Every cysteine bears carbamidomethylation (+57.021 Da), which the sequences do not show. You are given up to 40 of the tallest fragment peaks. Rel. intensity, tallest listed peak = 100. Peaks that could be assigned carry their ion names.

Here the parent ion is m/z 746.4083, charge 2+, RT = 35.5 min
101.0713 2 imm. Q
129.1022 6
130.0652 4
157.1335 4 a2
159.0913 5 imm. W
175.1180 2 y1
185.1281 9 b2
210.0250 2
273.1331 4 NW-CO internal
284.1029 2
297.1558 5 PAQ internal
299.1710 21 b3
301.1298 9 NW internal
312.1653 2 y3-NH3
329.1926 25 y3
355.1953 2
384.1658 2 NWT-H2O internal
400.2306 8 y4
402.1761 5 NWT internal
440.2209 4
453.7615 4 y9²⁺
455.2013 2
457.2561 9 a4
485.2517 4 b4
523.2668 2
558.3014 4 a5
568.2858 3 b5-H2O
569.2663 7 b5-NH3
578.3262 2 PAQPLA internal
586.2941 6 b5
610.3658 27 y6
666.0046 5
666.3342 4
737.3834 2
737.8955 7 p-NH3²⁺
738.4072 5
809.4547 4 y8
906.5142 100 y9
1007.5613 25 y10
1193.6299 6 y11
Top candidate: LANWTPAQPLAPGR, probability 0.99
PTMs: none
Calculated mass: 1490.7994 Da
Cleavages seen: 9 of 13

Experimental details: This sample is of Homo sapiens origin. Experimental condition: strain: HUVEC; material: endothelial cell lysate immunoprecipitate; genotype: p130Cas 15F mutant overexpression; treatment: VEGF; time: 10 min; extract: p130Cas IP; method: nanoLC-MS/MS Q Exactive, label-free DDA. Ions fragmented via HCD.